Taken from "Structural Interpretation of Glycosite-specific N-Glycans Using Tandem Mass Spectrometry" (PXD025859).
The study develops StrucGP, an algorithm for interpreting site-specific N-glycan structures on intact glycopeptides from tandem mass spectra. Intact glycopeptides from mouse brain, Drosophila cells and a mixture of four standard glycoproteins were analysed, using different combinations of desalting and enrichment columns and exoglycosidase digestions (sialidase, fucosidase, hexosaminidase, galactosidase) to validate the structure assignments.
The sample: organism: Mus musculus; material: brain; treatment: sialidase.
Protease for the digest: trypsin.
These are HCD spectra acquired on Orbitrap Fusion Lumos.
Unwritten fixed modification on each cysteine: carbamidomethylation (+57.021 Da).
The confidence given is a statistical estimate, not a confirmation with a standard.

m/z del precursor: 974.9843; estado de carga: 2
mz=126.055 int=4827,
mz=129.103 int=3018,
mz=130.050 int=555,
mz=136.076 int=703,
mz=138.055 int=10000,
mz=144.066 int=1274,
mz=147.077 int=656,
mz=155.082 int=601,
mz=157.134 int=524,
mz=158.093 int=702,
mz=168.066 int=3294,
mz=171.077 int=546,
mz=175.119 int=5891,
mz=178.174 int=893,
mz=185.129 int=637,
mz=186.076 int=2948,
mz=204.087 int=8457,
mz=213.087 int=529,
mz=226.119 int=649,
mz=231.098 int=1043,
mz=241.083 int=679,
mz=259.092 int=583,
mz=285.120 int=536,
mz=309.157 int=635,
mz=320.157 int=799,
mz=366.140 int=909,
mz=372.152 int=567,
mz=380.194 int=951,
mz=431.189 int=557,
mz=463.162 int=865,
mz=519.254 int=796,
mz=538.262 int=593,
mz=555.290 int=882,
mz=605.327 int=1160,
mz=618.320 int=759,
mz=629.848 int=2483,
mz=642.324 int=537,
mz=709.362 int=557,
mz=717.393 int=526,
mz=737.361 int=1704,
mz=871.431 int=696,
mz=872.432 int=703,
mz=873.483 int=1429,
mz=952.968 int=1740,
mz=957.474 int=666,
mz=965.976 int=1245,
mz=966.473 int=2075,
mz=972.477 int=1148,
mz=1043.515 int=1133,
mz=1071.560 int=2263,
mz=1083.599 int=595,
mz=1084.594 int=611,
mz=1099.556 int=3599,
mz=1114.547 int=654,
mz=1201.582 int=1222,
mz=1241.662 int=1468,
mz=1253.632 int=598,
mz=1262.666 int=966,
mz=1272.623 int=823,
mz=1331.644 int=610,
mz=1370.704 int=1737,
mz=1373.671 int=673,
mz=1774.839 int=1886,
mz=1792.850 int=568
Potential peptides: {"STNCVEGTARGVVVATGDR": "90%"}
Mods: only the fixed ones
Calculated monoisotopic mass: 1947.9432 Da
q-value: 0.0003
Observed mass: 1947.954 Da
Matched peaks: 158.093 [y1-NH3], 171.077 [b2-H2O], 175.119 [y1], 285.120 [b3-H2O], 431.189 [y4-NH3], 463.162 [b4], 519.254 [y5], 618.320 [y6], 629.848 [y13(2+)], 717.393 [y7], 872.432 [y17-NH3(2+)], 873.483 [y9], 965.976 [parent-H2O(2+)], 966.473 [parent-NH3(2+)], 1083.599 [y11-NH3], 1084.594 [y11-NH3 isotope], 1241.662 [y13-NH3], 1331.644 [b13], 1370.704 [y14-NH3], 1774.839 [b18]